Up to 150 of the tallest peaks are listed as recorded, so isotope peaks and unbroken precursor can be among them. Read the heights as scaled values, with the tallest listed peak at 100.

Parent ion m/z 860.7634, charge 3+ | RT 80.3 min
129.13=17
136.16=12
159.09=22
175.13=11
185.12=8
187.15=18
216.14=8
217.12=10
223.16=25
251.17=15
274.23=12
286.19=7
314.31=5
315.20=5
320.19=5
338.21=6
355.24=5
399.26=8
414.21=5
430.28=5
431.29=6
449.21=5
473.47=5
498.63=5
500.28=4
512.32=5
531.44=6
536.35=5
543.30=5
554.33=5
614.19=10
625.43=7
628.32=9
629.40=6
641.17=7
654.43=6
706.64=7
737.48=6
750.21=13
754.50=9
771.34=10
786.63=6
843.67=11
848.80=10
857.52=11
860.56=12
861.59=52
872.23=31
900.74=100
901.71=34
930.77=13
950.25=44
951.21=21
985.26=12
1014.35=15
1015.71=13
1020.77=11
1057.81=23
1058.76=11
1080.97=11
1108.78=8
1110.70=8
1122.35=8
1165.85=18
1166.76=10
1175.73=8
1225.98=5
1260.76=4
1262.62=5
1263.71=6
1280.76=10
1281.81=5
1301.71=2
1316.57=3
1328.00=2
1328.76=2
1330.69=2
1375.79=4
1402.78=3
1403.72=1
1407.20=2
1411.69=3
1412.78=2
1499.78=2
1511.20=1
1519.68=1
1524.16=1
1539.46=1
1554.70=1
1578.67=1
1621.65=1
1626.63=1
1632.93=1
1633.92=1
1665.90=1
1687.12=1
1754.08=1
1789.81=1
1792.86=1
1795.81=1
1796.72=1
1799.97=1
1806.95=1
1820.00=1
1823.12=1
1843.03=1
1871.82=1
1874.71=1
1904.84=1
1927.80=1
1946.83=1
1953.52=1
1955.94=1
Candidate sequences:
* SYSESQVGPFSMGLDLKEIISHR | 99%
Chemical formula: C113H178N30O37S
Order not fixed by the main ion series: S1-Y2, P9-F10, G13-L14, D15-K17, S21-H22
Matched peaks:
mz,ion
136.16,immonium Y
175.13,y1
223.16,a2
251.17,b2
320.19,b3-H2O
338.21,b3
399.26,y3
449.21,b4-H2O
512.32,y4
536.35,b5-H2O
554.33,b5
625.43,y5
641.17,y11++
706.64,y12++
737.48,y6-NH3
750.21,y13++
754.50,y6
872.23,y15++
900.74,y16++
950.25,y17++
1014.35,y18++
1057.81,y19++
1110.70,y9
1122.35,y20++
1165.85,y21++
1263.71,y11-NH3
1280.76,y11
1281.81,y11 isotope
1411.69,y12
1412.78,y12 isotope
1799.97,y16
1955.94,b18

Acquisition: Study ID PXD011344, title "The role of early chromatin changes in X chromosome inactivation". In terms of species, the sample is from Mus musculus. Protease for the digest: trypsin. The peptide ions were fragmented by HCD; the mass spectrometer was Orbitrap Fusion. Fragment masses are of low resolution, good to about 0.5 m/z.